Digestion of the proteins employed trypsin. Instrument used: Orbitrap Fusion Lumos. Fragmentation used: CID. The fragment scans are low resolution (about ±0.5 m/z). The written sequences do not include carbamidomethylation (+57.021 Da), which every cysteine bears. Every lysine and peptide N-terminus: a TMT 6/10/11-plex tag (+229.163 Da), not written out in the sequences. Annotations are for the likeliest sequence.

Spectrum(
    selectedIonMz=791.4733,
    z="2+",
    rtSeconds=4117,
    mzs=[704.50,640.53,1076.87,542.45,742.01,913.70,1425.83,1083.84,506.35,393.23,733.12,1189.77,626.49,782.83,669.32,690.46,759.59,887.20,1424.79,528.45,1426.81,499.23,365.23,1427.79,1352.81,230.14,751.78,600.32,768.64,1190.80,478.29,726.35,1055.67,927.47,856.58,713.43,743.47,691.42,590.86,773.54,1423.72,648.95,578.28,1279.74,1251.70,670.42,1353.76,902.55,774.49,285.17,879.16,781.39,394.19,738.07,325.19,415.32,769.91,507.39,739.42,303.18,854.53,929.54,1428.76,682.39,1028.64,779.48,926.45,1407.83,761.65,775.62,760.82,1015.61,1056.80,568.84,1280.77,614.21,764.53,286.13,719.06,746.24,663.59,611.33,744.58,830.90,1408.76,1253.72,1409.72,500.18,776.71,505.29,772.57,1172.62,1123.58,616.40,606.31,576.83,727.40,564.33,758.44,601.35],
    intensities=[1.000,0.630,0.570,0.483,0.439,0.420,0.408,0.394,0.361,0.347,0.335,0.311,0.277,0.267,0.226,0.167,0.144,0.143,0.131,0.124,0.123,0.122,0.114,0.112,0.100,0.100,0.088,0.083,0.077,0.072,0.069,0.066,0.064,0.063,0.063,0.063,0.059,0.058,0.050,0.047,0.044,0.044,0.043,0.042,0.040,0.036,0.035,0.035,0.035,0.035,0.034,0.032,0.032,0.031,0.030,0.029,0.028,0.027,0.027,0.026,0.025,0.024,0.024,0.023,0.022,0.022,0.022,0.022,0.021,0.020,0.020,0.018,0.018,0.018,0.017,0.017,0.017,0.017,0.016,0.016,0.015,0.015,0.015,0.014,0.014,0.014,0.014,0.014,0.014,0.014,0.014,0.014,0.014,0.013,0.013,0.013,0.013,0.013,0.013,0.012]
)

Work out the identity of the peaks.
{"y3 +QGV": 303.18, "y5 +PV": 499.23, "y6 +K": 856.58, "y7 +G": 913.70, "y8 +Y": 1076.87, "y9 +I": 1189.77, "b1 +Y": 393.23, "b2 +I": 506.35, "b3 +Y": 669.32, "b4 +G": 726.35, "b5 +K": 1083.84, "b5++": 542.45, "b7 +PV": 1279.74, "b7++": 640.53, "b8 +Q": 1407.83, "b8++": 704.50, "b9++ +G": 733.12, "y3-H2O": 285.17, "a1": 365.23, "a2": 478.29, "a5": 1055.67, "prec-H2O++": 782.83, "b1 isotope": 394.19, "y5 isotope": 500.18, "b2 isotope": 507.39, "b3 isotope": 670.42, "b4 isotope": 727.40, "y9 isotope": 1190.80, "b7 isotope": 1280.77, "b8 isotope": 1408.76}

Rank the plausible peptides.
YIYGKPVQGV
Reliability: confident

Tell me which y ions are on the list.
y3, y5, y6, y7, y8 and y9.

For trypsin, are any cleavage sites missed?
The peptide contains none.